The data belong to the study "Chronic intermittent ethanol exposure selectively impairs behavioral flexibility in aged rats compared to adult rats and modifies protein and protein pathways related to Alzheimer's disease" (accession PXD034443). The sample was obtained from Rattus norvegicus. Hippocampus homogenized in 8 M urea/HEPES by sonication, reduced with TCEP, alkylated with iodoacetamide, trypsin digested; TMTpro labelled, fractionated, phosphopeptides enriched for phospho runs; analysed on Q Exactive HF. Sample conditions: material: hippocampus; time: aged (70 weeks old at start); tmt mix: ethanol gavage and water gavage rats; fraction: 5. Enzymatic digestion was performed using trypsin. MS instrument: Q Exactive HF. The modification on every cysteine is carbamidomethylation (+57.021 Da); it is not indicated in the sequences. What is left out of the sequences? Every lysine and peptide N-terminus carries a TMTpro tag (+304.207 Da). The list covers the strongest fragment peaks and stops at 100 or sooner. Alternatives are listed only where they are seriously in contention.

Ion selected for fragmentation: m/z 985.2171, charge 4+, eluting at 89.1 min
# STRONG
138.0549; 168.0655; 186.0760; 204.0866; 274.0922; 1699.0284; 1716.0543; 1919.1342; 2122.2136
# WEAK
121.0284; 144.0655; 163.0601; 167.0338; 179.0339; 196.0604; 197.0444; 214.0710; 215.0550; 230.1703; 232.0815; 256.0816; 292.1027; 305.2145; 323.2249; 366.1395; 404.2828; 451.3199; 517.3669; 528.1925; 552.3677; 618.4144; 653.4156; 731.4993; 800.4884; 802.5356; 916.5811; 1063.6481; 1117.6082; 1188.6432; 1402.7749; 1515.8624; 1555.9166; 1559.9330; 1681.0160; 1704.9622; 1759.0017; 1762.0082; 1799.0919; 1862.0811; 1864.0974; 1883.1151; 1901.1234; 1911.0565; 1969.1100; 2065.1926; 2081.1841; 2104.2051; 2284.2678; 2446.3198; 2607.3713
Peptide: VLTLAN(HexNAc4Hex6Fuc1NeuAc1)FTTK
Match confidence: 90%
Modifications: an N-glycan of composition HexNAc4Hex6Fuc1NeuAc1 on N6 | Theoretical neutral mass: 3936.8356 Da | Intensity explained: 78% | Backbone bonds with an ion: 9 of 9 | Protein's organism: Rattus norvegicus
Ion assignments: 451.3199 is y1, 552.3677 is y2, 653.4156 is y3, 800.4884 is y4, 404.2828 is b1, 517.3669 is b2, 618.4144 is b3, 731.4993 is b4, 802.5356 is b5, 916.5811 is b6, 1063.6481 is b7, 138.0549 is ox HexNAc fragment, 144.0655 is ox HexNAc fragment, 168.0655 is ox HexNAc-2H2O, 186.0760 is ox HexNAc-H2O, 204.0866 is ox HexNAc, 274.0922 is ox NeuAc-H2O, 292.1027 is ox NeuAc, 366.1395 is ox HexHexNAc, 528.1925 is ox Hex2HexNAc, 1716.0543 is Y0, 1919.1342 is Y1, 2065.1926 is Y1+Fuc, 2122.2136 is Y2, 2284.2678 is Y3, 2446.3198 is Y4, 305.2145 is whole tag